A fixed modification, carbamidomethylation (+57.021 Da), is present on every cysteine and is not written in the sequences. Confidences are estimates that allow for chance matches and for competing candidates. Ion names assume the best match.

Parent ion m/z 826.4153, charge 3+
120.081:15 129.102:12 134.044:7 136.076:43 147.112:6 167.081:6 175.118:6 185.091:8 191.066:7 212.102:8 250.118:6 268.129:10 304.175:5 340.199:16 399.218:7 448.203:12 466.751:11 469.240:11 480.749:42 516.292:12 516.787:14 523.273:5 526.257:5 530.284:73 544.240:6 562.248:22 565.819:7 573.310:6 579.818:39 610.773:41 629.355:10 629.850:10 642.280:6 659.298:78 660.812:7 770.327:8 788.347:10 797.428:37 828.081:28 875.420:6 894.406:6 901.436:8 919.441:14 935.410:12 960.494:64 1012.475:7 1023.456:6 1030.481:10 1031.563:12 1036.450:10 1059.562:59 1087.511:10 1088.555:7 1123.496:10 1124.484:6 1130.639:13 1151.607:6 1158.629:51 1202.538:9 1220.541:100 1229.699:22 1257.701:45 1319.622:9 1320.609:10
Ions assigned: 134.044 is y1+ +D; 191.066 is y2+ +G; 448.203 is y4+ +KE; 562.248 is y5+ +N; 659.298 is y6+ +P; 788.347 is y7+ +E; 935.410 is y8+ +F; 1036.450 is y9+ +T; 1123.496 is y10+ +S; 1220.541 is y11+ +P; 610.773 is y11++; 304.175 is b2+ +FR; 797.428 is b7+; 399.218 is b7++; 960.494 is b8+ +Y; 480.749 is b8++; 1059.562 is b9+ +V; 530.284 is b9++; 1158.629 is b10+ +V; 579.818 is b10++; 1257.701 is b11+ +V; 629.355 is b11++; 544.240 is y5-H2O+; 770.327 is y7-H2O+; 1202.538 is y11-H2O+; 1031.563 is a9+; 1130.639 is a10+; 1229.699 is a11+; 167.081 is int. PS-H2O; 185.091 is int. PS; 212.102 is int. PN; 340.199 is int. PNK; 469.240 is int. EPNK; 526.257 is int. PNKEG; 120.081 is immonium F; 136.076 is immonium Y
Proposed sequence: FRLPPGEYVVVPSTFEPNKEGD
Chance of being right: 99%
Cleavages seen: 15 of 21; Taxon: Homo sapiens; Precursor neutral mass: 2476.224 Da; Stretches of unproven order: F1-R2, L3-E7, K19-E20

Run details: This sample is of Homo sapiens origin. Fragmentation method: HCD.